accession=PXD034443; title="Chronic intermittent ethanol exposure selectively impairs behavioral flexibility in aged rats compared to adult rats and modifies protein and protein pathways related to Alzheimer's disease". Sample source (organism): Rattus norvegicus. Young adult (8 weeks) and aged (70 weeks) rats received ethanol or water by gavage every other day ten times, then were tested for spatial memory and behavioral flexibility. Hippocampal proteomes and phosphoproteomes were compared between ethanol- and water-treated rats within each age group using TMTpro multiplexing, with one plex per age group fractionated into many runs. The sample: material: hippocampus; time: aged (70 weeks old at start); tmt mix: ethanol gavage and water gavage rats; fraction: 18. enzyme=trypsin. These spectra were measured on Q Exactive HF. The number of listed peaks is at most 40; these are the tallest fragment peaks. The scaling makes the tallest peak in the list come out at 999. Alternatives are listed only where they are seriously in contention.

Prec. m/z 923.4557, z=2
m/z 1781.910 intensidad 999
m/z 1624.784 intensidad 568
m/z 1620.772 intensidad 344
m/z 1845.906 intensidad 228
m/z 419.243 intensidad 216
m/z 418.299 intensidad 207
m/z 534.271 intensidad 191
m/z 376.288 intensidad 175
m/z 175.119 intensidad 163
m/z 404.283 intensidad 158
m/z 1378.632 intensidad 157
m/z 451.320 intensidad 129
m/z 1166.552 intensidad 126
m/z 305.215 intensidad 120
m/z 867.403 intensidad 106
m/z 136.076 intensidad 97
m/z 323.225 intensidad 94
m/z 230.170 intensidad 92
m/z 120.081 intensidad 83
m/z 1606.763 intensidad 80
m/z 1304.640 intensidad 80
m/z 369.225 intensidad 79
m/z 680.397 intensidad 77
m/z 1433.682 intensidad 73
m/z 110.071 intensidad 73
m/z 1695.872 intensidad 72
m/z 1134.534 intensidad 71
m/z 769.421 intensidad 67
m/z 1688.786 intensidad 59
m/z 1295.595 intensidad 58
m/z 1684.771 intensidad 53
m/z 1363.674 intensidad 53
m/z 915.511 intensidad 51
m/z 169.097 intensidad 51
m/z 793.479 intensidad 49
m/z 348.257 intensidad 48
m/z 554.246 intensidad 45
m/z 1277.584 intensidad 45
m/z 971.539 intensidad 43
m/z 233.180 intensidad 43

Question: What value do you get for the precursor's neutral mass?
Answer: 1844.897 Da, obtained as 2 × (m/z − 1.00728).

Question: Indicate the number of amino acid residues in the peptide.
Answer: The peptide is 13 residues long.

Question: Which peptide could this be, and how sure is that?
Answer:
1) (tmtpro)-VM(ox)EGLEAFDDLMR - confident

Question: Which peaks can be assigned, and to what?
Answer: y1 175.119, y3 419.243, y4 534.271, y7 867.403, y10 1166.552, y11 1295.595, b1 404.283, y11-H2O 1277.584, y12-CH4SO 1378.632, b6-CH4SO 915.511, b10-CH4SO 1363.674, a1 376.288, precursor 1845.906, immonium F 120.081, intact tag 305.215

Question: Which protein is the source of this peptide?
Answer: Prostaglandin E synthase 2 (Ptges2, D4AE56), residues 342 to 354 (shared; other genes: 1).

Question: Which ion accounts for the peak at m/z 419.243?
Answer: At m/z 419.243 the ion is y3, which denotes the last 3 residues (LMR), charge 1+.